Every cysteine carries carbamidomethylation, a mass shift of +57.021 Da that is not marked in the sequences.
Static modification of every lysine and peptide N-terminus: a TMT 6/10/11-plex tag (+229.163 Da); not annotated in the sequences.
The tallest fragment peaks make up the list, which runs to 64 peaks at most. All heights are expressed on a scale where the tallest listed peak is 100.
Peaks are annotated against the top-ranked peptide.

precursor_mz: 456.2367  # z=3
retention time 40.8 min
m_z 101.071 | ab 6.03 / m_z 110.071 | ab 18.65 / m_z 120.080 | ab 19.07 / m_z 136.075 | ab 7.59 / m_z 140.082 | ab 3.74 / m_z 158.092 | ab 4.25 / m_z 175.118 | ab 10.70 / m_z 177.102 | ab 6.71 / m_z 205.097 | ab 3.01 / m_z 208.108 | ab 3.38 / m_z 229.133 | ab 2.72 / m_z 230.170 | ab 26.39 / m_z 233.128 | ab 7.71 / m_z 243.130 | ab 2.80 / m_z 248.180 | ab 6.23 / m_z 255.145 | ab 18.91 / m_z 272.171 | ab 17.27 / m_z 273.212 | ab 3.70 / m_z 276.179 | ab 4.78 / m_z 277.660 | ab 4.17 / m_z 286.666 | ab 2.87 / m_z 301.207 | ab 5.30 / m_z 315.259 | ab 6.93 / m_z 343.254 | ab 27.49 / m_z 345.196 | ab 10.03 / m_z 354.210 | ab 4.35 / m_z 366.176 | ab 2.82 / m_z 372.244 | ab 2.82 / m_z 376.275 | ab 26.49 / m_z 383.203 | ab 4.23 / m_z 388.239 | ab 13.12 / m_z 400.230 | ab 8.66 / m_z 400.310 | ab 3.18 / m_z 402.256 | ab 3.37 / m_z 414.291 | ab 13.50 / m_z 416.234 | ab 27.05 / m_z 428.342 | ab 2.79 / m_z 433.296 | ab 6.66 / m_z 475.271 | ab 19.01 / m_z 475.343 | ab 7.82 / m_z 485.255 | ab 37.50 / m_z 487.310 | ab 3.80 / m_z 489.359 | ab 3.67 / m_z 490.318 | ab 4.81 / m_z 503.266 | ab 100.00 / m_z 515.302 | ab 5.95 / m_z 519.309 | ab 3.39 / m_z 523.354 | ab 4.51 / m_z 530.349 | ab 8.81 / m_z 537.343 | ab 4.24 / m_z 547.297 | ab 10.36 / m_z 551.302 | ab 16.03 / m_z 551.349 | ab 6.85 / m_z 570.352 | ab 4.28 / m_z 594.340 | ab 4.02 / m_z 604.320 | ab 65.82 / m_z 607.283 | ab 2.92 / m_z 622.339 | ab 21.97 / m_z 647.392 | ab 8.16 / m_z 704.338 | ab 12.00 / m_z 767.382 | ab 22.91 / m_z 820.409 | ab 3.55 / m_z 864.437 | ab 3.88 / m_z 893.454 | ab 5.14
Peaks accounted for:
| m/z | ion |
|---|---|
| 101.071 | Q immonium |
| 120.080 | F immonium |
| 136.075 | Y immonium |
| 158.092 | y1-NH3 |
| 175.118 | y1 |
| 177.102 | internal-GF-CO |
| 205.097 | internal-GF |
| 230.170 | tag ion |
| 255.145 | y2-NH3 |
| 272.171 | y2 |
| 345.196 | b1 |
| 383.203 | y3-NH3 |
| 388.239 | a2 |
| 400.230 | y3 |
| 416.234 | b2 |
| 475.271 | a3 |
| 485.255 | b3-H2O |
| 503.266 | b3 |
| 547.297 | y4 |
| 604.320 | y5 |
| 767.382 | y6 |
| 820.409 | b6 |
| 864.437 | y7 |
Candidates, best first: {"DASPYGFQPR": 0.99}
Modifications: only the fixed ones | Calculated mass: 1365.6880 Da | Error: +0.2 ppm | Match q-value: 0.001 | Protein: Cystathionine gamma-lyase (CTH, A0ABI7Y2U1) | Location: 5-14 | Species: Felis catus | Order not fixed by the main ion series: none

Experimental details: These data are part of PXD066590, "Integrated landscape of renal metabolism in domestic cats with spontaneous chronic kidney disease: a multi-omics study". Sample organism: Felis catus. Sample conditions: material: kidney medulla. Peptides were produced with trypsin as the protease. MS instrument: Orbitrap Fusion Lumos.